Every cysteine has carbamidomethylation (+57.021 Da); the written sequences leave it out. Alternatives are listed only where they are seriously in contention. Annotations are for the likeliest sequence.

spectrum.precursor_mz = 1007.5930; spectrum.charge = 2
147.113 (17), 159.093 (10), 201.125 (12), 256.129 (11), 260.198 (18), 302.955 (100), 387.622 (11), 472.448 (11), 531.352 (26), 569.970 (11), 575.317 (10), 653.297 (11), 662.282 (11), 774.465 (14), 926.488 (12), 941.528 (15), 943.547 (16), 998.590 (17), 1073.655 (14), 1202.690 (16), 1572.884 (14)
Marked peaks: 531.352 is y5, 260.198 is y2, 147.113 is y1, 998.590 is p-H2O^2+, 1202.690 is y11, 943.547 is y17^2+, 941.528 is b8, 1073.655 is y10, 774.465 is y7, 1572.884 is y14, 201.125 is int. TV
Ranked matches:
#1 KTVLEQLELSVKDGTILK (high, 90%)
Mods: none; Bonds covered: 8 of 17; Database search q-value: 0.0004; Protein match: Histone acetyltransferase KAT6A (KAT6A, Q92794); Residues: 45-62; Protein's organism: Homo sapiens; Neutral mass: 2013.171 Da

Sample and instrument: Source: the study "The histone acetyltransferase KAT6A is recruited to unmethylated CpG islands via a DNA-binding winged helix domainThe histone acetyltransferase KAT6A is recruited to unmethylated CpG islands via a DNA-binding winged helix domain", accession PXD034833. Sample origin: Homo sapiens. Experimental condition: strain: HEK293; material: cells; extract: FLAG immunoprecipitation. The digesting enzyme was trypsin. The measurements used Q Exactive HF as the mass spectrometer and HCD for fragmentation.